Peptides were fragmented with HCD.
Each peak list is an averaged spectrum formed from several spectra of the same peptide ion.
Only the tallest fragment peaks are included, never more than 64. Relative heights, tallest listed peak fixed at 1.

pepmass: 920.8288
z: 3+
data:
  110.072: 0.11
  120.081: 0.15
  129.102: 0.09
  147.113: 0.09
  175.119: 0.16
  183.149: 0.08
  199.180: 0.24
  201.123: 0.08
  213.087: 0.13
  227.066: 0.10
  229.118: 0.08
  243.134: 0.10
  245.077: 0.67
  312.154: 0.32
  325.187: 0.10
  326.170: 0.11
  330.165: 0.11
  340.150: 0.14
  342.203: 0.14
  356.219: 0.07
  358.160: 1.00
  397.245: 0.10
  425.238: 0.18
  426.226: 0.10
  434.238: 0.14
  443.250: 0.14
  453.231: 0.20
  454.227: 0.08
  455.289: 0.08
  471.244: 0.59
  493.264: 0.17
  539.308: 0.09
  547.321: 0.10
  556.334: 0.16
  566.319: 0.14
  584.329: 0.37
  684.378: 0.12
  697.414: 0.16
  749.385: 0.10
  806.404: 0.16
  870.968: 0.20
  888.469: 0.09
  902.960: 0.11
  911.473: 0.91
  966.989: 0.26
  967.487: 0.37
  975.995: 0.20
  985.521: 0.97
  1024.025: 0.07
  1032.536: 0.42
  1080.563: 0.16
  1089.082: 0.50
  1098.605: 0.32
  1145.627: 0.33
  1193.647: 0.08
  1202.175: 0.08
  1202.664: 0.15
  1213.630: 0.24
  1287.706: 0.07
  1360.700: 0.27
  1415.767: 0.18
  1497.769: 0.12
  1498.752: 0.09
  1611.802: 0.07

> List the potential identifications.
#1 EDILLLIEPINHFDIPGFHLTGTR | 99%

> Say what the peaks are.
110.072 immonium H | 120.081 immonium F | 175.119 y1 | 201.123 internal-DI-CO | 227.066 b2-H2O | 229.118 internal-DI | 243.134 internal-IE | 245.077 b2 | 325.187 internal-PIN | 326.170 internal-DIP | 330.165 a3 | 340.150 b3-H2O | 342.203 internal-DIL | 356.219 internal-LIE | 358.160 b3 | 434.238 y4 | 443.250 a4 | 453.231 b4-H2O | 454.227 internal-EPIN | 455.289 internal-DILL | 471.244 b4 | 493.264 y9++ | 547.321 y5 | 556.334 a5 | 566.319 b5-H2O | 584.329 b5 | 684.378 y6 | 697.414 b6 | 749.385 y13++ | 806.404 y14++ | 888.469 y8 | 902.960 y16-NH3++ | 911.473 y16++ | 966.989 y17-H2O++ | 967.487 y17-H2O++ iso1 | 975.995 y17++ | 985.521 y9 | 1024.025 y18-NH3++ | 1032.536 y18++ | 1089.082 y19++ | 1098.605 y10 | 1145.627 y20++ | 1193.647 y21-NH3++ | 1213.630 y11 | 1360.700 y12 | 1497.769 y13 | 1498.752 y13 iso1 | 1611.802 y14

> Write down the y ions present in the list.
y1, y4, y5, y6, y8, y9, y10, y11, y12, y13, y14, y16, y17, y18, y19 and y20.